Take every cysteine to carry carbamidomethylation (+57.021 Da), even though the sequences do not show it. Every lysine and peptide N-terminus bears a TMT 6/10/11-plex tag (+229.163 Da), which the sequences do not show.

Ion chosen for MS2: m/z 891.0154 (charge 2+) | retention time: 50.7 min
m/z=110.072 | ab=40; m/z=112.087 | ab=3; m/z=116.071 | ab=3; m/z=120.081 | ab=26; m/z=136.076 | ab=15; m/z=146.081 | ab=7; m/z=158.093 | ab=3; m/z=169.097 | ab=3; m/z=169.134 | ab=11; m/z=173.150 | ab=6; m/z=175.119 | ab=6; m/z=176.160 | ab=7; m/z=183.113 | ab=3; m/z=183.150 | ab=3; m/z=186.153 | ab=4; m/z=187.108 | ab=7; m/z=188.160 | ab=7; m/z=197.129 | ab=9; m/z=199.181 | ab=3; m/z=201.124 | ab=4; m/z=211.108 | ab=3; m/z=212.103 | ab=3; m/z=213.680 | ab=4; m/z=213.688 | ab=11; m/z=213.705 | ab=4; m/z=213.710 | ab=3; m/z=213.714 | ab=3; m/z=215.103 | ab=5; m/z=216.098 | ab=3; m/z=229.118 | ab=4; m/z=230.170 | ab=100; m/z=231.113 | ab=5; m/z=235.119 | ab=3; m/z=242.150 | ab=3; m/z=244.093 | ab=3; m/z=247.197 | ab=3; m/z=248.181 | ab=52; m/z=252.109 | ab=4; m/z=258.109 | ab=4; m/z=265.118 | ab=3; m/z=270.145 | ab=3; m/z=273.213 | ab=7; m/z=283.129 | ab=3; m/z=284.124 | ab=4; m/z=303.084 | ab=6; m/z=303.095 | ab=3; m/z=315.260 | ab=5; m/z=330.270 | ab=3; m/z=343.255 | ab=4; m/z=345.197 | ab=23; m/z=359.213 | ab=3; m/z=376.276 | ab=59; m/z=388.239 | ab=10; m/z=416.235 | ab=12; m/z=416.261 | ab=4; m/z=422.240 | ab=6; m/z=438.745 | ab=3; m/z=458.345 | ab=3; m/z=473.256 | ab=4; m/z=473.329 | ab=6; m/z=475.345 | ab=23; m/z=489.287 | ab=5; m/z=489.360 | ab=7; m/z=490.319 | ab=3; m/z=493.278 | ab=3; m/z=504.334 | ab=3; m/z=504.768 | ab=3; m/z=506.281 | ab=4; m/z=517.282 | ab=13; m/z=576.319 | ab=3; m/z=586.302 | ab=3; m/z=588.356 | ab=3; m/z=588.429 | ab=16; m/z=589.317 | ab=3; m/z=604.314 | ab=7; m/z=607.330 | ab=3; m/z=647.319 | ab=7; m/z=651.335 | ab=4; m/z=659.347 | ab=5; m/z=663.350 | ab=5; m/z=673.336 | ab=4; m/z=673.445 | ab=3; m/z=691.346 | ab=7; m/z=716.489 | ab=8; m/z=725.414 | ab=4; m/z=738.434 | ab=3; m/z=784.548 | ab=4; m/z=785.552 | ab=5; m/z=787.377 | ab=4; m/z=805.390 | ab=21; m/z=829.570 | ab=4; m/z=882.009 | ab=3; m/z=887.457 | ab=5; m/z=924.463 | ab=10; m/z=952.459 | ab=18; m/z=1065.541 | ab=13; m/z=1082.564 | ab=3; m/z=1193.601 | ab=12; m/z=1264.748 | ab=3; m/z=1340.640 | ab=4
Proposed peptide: DATSSNFIQIVK (prob. 99%)
Mods: only the fixed ones; Explained intensity: 50%; From protein: Proteasome subunit beta (Q9U570); Species: Plasmodium falciparum; Precursor neutral mass: 1780.016 Da; Residues whose order the peaks leave open: none
Matched peaks:
376.28 → y1
475.35 → y2
588.43 → y3
716.49 → y4
829.57 → y5
1264.75 → y9
345.20 → b1
416.24 → b2
517.28 → b3
604.31 → b4
691.35 → b5
805.39 → b6
952.46 → b7
1065.54 → b8
1193.60 → b9
586.30 → b4-18
673.34 → b5-18
787.38 → b6-18
388.24 → a2
489.29 → a3
576.32 → a4
663.35 → a5
924.46 → a7
882.01 → prec-18(2+)
120.08 → immonium F
230.17 → cleaved tag

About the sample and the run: Sample origin: Plasmodium falciparum. Experimental condition: run type: fraction series; material: live cells; treatment: SC83288 dose series and vehicle (DMSO); thermal challenge temperature: 37 °C; TMT channels: 10-point SC83288 concentration range and DMSO; fraction: 8. Peptides were produced with trypsin as the protease. Fragmentation: HCD; instrument: Q Exactive.